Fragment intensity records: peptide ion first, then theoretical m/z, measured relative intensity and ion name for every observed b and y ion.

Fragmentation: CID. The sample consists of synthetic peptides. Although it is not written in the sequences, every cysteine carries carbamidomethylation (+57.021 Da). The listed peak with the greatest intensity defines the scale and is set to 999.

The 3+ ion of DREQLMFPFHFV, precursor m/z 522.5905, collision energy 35
460.718 = 999 [b7^2], 646.335 = 860 [y5], 793.403 = 374 [y6], 387.184 = 286 [b6^2], 323.671 = 276 [y5^2]
397.205 = 262 [y6^2], 773.361 = 228 [b6], 642.321 = 206 [b5], 920.429 = 118 [b7], 462.725 = 79 [y7^2]
529.237 = 39 [b4], 321.664 = 37 [b5^2], 924.444 = 35 [y7], 509.245 = 34 [b8^2], 549.282 = 27 [y4]
724.843 = 21 [b11^2], 401.178 = 17 [b3], 201.093 = 16 [b3^2], 651.308 = 16 [b10^2], 265.122 = 13 [b4^2]
265.155 = 13 [y2], 402.214 = 11 [y3], 272.135 = 8 [b2], 583.297 = 5 [y9^2], 582.779 = 4 [b9^2]
275.145 = 1 [y4^2], 1037.528 = 1 [y8], 1017.482 = 1 [b8]

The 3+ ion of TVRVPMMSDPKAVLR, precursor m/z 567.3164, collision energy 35
342.232 = 999 [y6^2], 1017.486 = 795 [b9], 458.309 = 599 [y4], 342.697 = 309 [b6^2], 586.404 = 201 [y5]
684.386 = 167 [b6], 683.456 = 142 [y6], 553.346 = 133 [b5], 387.271 = 70 [y3], 399.745 = 48 [y7^2]
293.705 = 46 [y5^2], 672.362 = 41 [y12^2], 509.246 = 39 [b9^2], 815.427 = 39 [b7], 885.515 = 37 [y8]
706.873 = 33 [b13^2], 750.413 = 32 [y13^2], 657.339 = 31 [b12^2], 557.773 = 31 [b10^2], 622.828 = 31 [y11^2]
763.415 = 29 [b14^2], 456.293 = 29 [b4], 175.119 = 27 [y1], 798.483 = 27 [y7], 443.261 = 25 [y8^2]
357.224 = 24 [b3], 288.203 = 23 [y2], 902.459 = 23 [b8], 451.733 = 14 [b8^2], 508.781 = 13 [y9^2]
277.176 = 11 [b5^2], 408.217 = 10 [b7^2], 574.302 = 8 [y10^2], 201.123 = 8 [b2], 621.820 = 5 [b11^2]
1114.538 = 2 [b10], 1244.649 = 1 [y11], 194.139 = 1 [y3^2], 1147.596 = 1 [y10], 179.116 = 1 [b3^2]

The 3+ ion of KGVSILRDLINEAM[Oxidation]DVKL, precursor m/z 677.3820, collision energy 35
836.440 = 999 [b15^2], 885.975 = 573 [b16^2], 951.522 = 511 [y17^2], 359.265 = 161 [y3], 873.477 = 106 [y15^2]
548.348 = 94 [b10^2], 705.409 = 86 [b13^2], 260.197 = 77 [y2], 923.011 = 61 [y16^2], 935.450 = 61 [y8]
778.927 = 59 [b14^2], 950.022 = 57 [b17^2], 605.369 = 55 [b11^2], 669.891 = 53 [b12^2], 435.264 = 46 [b8^2]
773.419 = 45 [y13^2], 821.407 = 44 [y7], 829.961 = 40 [y14^2], 1095.688 = 37 [b10], 692.365 = 34 [y6]
869.520 = 28 [b8], 621.328 = 22 [y5], 491.806 = 22 [b9^2], 982.604 = 19 [b9], 598.392 = 19 [b6]
1161.618 = 15 [y10], 474.292 = 12 [y4], 754.493 = 12 [b7], 485.308 = 12 [b5], 1048.534 = 11 [y9]
468.229 = 10 [y8^2], 1209.731 = 10 [b11], 243.158 = 9 [b5^2], 716.877 = 8 [y12^2], 285.192 = 6 [b3]
377.750 = 6 [b7^2], 638.826 = 6 [y11^2], 1545.830 = 5 [y13], 1338.774 = 5 [b12], 1409.811 = 4 [b13]
372.224 = 4 [b4], 1276.645 = 3 [y11], 524.771 = 3 [y9^2], 411.207 = 2 [y7^2], 346.686 = 1 [y6^2]
1432.746 = 1 [y12], 1556.846 = 1 [b14], 311.167 = 1 [y5^2], 1671.873 = 1 [b15]

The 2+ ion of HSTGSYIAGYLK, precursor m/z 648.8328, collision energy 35
1072.567 = 999 [y10], 1159.599 = 548 [y11], 971.520 = 461 [y9], 225.098 = 294 [b2], 1037.469 = 221 [b10]
1150.553 = 191 [b11], 480.282 = 151 [y4], 551.319 = 124 [y5], 874.405 = 114 [b9], 817.384 = 83 [b8]
827.466 = 73 [y7], 260.197 = 65 [y2], 746.347 = 63 [b7], 914.498 = 60 [y8], 633.263 = 58 [b6]
664.403 = 53 [y6], 519.238 = 50 [b10^2], 437.706 = 46 [b9^2], 423.260 = 45 [y3], 317.135 = 24 [b6^2]
409.196 = 24 [b8^2], 470.199 = 23 [b5], 383.167 = 17 [b4], 580.303 = 16 [y11^2], 575.780 = 16 [b11^2]
326.146 = 11 [b3], 486.263 = 5 [y9^2], 373.677 = 5 [b7^2], 332.705 = 1 [y6^2]

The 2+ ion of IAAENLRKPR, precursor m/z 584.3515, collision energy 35
392.251 = 999 [y6^2], 400.267 = 699 [y3], 896.531 = 686 [b8], 768.436 = 518 [b7], 272.172 = 504 [y2]
527.809 = 330 [y9^2], 492.291 = 277 [y8^2], 993.584 = 211 [b9], 497.296 = 196 [b9^2], 175.119 = 170 [y1]
185.128 = 148 [b2], 556.368 = 140 [y4], 499.251 = 92 [b5], 256.166 = 90 [b3], 783.495 = 80 [y6]
669.452 = 78 [y5], 612.335 = 71 [b6], 456.772 = 69 [y7^2], 385.208 = 68 [b4], 335.230 = 57 [y5^2]
983.574 = 41 [y8], 912.537 = 26 [y7], 1054.612 = 21 [y9]

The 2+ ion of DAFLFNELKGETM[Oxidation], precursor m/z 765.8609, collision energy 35
1264.621 = 999 [b11], 1084.498 = 578 [y9], 937.430 = 561 [y8], 950.462 = 452 [b8], 581.260 = 450 [y5]
1078.557 = 416 [b9], 267.101 = 399 [y2], 1365.668 = 318 [b12], 694.344 = 315 [y6], 453.165 = 308 [y4]
672.829 = 262 [y11^2], 334.140 = 232 [b3], 837.378 = 197 [b7], 594.292 = 192 [b5], 823.387 = 174 [y7]
1197.582 = 171 [y10], 447.224 = 169 [b4], 708.335 = 91 [b6], 708.347 = 91 [y12^2], 599.295 = 71 [y10^2]
683.338 = 42 [b12^2], 1135.578 = 42 [b10], 632.814 = 21 [b11^2], 542.753 = 9 [y9^2], 396.144 = 7 [y3]
1344.650 = 5 [y11], 568.293 = 5 [b10^2], 539.782 = 4 [b9^2], 469.218 = 2 [y8^2], 412.197 = 2 [y7^2]

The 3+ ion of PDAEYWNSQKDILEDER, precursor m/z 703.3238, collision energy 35
948.442 = 999 [y15^2], 848.402 = 636 [y13^2], 902.905 = 614 [b15^2], 1005.956 = 601 [y16^2], 304.162 = 462 [y2]
667.786 = 317 [b11^2], 661.315 = 315 [y5], 889.426 = 194 [y7], 766.871 = 182 [y12^2], 548.231 = 179 [y4]
912.924 = 154 [y14^2], 673.831 = 147 [y11^2], 774.399 = 118 [y6], 413.167 = 111 [b4], 576.230 = 101 [b5]
724.328 = 97 [b12^2], 616.810 = 89 [y10^2], 762.309 = 89 [b6], 284.124 = 73 [b3], 213.087 = 61 [b2]
780.870 = 57 [b13^2], 1017.521 = 54 [y8], 419.188 = 54 [y3], 876.352 = 41 [b7], 1091.443 = 34 [b9]
509.264 = 34 [y8^2], 845.391 = 33 [b14^2], 1334.565 = 18 [b11], 573.293 = 17 [y9^2], 1232.612 = 16 [y10]
967.426 = 16 [b16^2], 1447.649 = 15 [b12], 1219.538 = 15 [b10], 963.384 = 14 [b8], 1346.655 = 13 [y11]
1145.580 = 12 [y9], 610.273 = 7 [b10^2], 331.161 = 6 [y5^2], 1560.733 = 2 [b13], 445.217 = 2 [y7^2]
1532.734 = 1 [y12], 1689.776 = 1 [b14], 210.098 = 1 [y3^2], 1695.797 = 1 [y13]

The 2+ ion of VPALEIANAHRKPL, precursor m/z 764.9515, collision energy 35
650.410 = 999 [y5], 650.878 = 999 [b12^2], 715.417 = 377 [y13^2], 906.527 = 248 [y8], 513.351 = 241 [y4]
586.830 = 218 [b11^2], 699.404 = 209 [b13^2], 721.447 = 202 [y6], 835.490 = 198 [y7], 1019.611 = 172 [y9]
1172.653 = 168 [b11], 1016.552 = 150 [b10], 1300.748 = 142 [b12], 631.372 = 128 [y11^2], 510.292 = 126 [b5]
510.309 = 126 [y9^2], 666.891 = 118 [y12^2], 357.250 = 103 [y3], 1148.653 = 99 [y10], 623.376 = 96 [b6]
879.493 = 73 [b9], 694.413 = 71 [b7], 229.155 = 51 [y2], 381.250 = 35 [b4], 1332.775 = 34 [y12]
808.456 = 32 [b8], 1261.738 = 29 [y11], 268.166 = 22 [b3], 574.830 = 13 [y10^2], 418.248 = 3 [y7^2]
1397.801 = 2 [b13]

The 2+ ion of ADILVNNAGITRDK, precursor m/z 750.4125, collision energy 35
657.380 = 999 [y12^2], 988.517 = 827 [y9], 1087.585 = 406 [y10], 689.394 = 317 [y6], 600.838 = 260 [y11^2]
874.474 = 226 [y8], 519.289 = 189 [y4], 300.155 = 170 [b3], 760.431 = 159 [y7], 413.239 = 139 [b4]
544.296 = 128 [y10^2], 632.373 = 86 [y5], 1200.670 = 86 [y11], 512.308 = 81 [b5], 1353.712 = 78 [b13]
494.762 = 56 [y9^2], 1238.685 = 54 [b12], 714.894 = 48 [y13^2], 418.241 = 43 [y3], 811.431 = 43 [b8]
626.351 = 27 [b6], 740.394 = 24 [b7], 981.536 = 19 [b10], 262.140 = 18 [y2], 868.452 = 15 [b9]
677.360 = 9 [b13^2], 1082.584 = 7 [b11], 1313.754 = 5 [y12], 437.741 = 5 [y8^2], 619.846 = 3 [b12^2]
1428.781 = 1 [y13]